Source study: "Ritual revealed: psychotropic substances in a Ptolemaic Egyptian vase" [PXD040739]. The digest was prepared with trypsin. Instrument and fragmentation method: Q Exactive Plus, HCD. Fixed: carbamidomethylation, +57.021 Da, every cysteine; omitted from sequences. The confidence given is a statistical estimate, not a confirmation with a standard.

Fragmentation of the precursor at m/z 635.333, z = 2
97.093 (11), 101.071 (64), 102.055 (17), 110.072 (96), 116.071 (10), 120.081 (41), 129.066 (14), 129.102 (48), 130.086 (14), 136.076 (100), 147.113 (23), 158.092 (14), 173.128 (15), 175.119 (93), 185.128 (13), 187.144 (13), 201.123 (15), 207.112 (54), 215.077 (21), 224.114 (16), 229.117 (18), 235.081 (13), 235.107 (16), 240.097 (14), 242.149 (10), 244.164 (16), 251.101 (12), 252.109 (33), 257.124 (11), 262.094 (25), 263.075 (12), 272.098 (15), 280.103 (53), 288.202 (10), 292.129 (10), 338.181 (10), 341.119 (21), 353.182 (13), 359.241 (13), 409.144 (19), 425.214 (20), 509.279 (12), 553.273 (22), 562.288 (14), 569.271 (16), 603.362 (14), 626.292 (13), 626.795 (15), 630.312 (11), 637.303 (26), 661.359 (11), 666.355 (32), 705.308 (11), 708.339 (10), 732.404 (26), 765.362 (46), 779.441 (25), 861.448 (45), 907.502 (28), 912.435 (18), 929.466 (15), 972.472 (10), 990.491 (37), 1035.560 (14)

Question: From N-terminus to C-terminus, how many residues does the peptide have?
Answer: 10 residues.

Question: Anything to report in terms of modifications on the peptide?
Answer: No, none.

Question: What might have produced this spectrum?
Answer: AYQQLLQSYR
Confidence in the match: almost certain, 99%
Other possibilities: none

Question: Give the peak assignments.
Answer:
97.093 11 unassigned
101.071 64 immonium Q
102.055 17 unassigned
110.072 96 unassigned
116.071 10 unassigned
120.081 41 unassigned
129.066 14 unassigned
129.102 48 unassigned
130.086 14 unassigned
136.076 100 immonium Y
147.113 23 unassigned
158.092 14 y1-NH3
173.128 15 unassigned
175.119 93 y1
185.128 13 unassigned
187.144 13 unassigned
201.123 15 unassigned
207.112 54 a2
215.077 21 unassigned
224.114 16 unassigned
229.117 18 unassigned
235.081 13 unassigned
235.107 16 b2
240.097 14 unassigned
242.149 10 unassigned
244.164 16 unassigned
251.101 12 unassigned
252.109 33 unassigned
257.124 11 unassigned
262.094 25 unassigned
263.075 12 unassigned
272.098 15 unassigned
280.103 53 unassigned
288.202 10 unassigned
292.129 10 unassigned
338.181 10 y2
341.119 21 unassigned
353.182 13 unassigned
359.241 13 unassigned
409.144 19 unassigned
425.214 20 y3
509.279 12 y8-H2O²⁺
553.273 22 y4
562.288 14 unassigned
569.271 16 unassigned
603.362 14 unassigned
626.292 13 unassigned
626.795 15 unassigned
630.312 11 unassigned
637.303 26 unassigned
661.359 11 unassigned
666.355 32 y5
705.308 11 unassigned
708.339 10 unassigned
732.404 26 unassigned
765.362 46 unassigned
779.441 25 y6
861.448 45 unassigned
907.502 28 y7
912.435 18 unassigned
929.466 15 unassigned
972.472 10 unassigned
990.491 37 unassigned
1035.560 14 y8

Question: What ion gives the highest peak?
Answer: At m/z 136.076: immonium Y, corresponding to the immonium ion of tyrosine.

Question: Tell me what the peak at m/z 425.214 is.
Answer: At m/z 425.214 the ion is y3, which denotes the last 3 residues (SYR), charge 1+.

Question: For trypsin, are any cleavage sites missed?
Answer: Count: 0.

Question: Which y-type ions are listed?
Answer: y1, y2, y3, y4, y5, y6, y7 and y8.